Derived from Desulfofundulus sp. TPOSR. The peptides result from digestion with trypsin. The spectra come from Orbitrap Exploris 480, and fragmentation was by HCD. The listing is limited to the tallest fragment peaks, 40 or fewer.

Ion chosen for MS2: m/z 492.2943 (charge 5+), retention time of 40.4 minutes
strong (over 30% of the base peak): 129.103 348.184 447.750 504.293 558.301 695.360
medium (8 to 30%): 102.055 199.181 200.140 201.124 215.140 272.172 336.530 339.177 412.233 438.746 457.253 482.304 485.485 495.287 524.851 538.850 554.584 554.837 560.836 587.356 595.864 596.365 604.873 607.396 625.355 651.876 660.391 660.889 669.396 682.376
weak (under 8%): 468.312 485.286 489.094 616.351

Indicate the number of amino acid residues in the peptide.
The peptide has 21 residues.

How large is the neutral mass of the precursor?
The neutral mass is 2456.435 Da, from (m/z − 1.00728) × 5.

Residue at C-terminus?
Arginine, written R.

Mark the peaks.
a1 102.06; int AK 200.14; a2 215.14; y2 272.17; y9³⁺ 336.53; y6-H2O²⁺ 339.18; y6²⁺ 348.18; y7²⁺ 412.23; y8-H2O²⁺ 438.75; y8²⁺ 447.75; y4 457.25; b8-H2O²⁺ 482.30; y9²⁺ 504.29; b9-H2O²⁺ 538.85; y5 558.30; y10²⁺ 560.84; b10-H2O²⁺ 595.86; b10-NH3²⁺ 596.37; b10²⁺ 604.87; b5-H2O 607.40; y11-H2O²⁺ 616.35; y11²⁺ 625.36; b11-H2O²⁺ 660.39; b11-H2O²⁺ isotope 660.89; b11²⁺ 669.40; y12²⁺ 682.38; y6 695.36

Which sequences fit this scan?
EILRIKDILNELLAKHTGQPR
Posterior probability: 0.99